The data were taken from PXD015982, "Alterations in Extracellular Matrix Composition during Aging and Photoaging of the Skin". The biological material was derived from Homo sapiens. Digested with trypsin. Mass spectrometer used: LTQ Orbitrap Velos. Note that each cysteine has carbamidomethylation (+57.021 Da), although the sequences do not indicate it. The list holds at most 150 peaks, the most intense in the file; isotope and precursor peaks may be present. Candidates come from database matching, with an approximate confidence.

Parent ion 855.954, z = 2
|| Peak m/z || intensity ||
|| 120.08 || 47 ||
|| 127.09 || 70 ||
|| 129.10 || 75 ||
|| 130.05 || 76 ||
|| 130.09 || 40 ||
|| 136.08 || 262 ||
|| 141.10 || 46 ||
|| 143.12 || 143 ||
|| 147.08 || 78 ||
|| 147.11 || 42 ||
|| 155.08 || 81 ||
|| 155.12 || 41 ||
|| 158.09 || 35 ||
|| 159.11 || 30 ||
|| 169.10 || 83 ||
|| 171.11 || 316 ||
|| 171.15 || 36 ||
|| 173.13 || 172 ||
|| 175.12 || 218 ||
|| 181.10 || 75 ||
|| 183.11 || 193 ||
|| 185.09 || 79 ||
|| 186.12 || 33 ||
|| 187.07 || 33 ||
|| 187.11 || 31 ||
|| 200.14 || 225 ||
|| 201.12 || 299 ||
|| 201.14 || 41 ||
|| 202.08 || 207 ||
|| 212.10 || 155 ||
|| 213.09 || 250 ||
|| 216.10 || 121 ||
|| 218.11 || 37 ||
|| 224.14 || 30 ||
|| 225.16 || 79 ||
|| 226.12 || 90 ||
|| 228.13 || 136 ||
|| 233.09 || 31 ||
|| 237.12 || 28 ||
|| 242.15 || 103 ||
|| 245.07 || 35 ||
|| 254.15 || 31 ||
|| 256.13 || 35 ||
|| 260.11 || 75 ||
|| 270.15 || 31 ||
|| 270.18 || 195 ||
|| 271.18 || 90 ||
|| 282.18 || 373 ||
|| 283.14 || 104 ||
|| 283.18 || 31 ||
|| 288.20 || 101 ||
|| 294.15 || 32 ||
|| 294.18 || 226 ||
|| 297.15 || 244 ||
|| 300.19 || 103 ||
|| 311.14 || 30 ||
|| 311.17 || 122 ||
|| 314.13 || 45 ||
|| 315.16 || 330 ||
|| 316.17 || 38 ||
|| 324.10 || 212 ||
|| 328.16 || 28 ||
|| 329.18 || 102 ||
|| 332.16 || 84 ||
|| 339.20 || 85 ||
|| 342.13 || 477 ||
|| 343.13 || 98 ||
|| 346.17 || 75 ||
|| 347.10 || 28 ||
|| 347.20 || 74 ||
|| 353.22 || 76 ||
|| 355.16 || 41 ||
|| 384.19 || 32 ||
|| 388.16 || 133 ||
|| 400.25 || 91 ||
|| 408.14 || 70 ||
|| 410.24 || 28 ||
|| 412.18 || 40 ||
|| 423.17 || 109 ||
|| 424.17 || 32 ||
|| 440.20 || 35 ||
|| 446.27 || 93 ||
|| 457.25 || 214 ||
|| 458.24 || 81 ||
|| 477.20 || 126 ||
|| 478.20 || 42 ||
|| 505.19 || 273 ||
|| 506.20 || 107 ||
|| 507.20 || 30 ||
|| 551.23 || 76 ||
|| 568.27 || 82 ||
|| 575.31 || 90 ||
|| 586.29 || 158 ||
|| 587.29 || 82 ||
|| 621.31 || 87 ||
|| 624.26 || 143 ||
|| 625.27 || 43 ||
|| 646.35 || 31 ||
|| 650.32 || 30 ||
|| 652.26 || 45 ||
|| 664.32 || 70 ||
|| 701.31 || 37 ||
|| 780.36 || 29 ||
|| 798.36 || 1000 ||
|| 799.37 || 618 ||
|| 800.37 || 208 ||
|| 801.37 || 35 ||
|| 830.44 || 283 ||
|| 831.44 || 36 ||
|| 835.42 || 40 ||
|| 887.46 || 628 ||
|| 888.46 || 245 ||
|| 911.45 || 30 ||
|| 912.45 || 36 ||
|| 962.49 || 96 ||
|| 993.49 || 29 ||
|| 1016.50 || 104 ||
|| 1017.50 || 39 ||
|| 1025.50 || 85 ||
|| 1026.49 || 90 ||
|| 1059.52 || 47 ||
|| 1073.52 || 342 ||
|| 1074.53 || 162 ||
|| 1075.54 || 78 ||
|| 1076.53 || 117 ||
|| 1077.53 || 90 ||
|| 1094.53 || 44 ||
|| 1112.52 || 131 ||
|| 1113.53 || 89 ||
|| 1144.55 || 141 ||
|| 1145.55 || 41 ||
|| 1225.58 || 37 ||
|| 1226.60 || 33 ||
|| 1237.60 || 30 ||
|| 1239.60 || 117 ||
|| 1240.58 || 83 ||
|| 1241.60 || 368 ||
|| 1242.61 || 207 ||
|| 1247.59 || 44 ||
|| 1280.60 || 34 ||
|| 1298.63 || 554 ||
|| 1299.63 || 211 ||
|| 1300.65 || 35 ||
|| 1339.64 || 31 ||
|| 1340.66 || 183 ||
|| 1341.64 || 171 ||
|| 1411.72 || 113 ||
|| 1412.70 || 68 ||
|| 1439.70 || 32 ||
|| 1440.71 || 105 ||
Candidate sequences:
1) LSVLGPAGEGPSAEVTAR [0.99]
Modifications: none | Calculated monoisotopic mass: 1709.8948 Da | Intensity explained: 34% | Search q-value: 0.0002 | Order taken from the database: L1-S2, P11-S12, T16-A17
Marked peaks: 887.46 is y(9), 1298.63 is y(14), 282.18 is b(3)-H2O, 1241.60 is y(13), 1073.52 is y(11), 201.12 is b(2), 830.44 is y(8), 888.46 is y(9) isotope, 175.12 is y(1), 1299.63 is y(14) isotope, 1242.61 is y(13) isotope, 270.18 is internal VLG, 183.11 is b(2)-H2O, 173.13 is a(2), 1074.53 is y(11) isotope, 1144.55 is y(12), 1411.72 is y(15), 1016.50 is y(10), 283.14 is internal GPAG, 300.19 is b(3), 446.27 is y(4), 226.12 is internal GPA, 575.31 is y(5), 621.31 is y(13)++, 339.20 is internal LGPA, 1075.54 is y(11) 2nd isotope, 347.20 is y(3), 355.16 is internal PAGE, 1145.55 is y(12) isotope, 412.18 is internal PAGEG, 1017.50 is y(10) isotope, 831.44 is y(8) isotope, 158.09 is y(1)-NH3, 256.13 is internal PSA, 283.18 is b(3)-H2O isotope, 646.35 is y(6)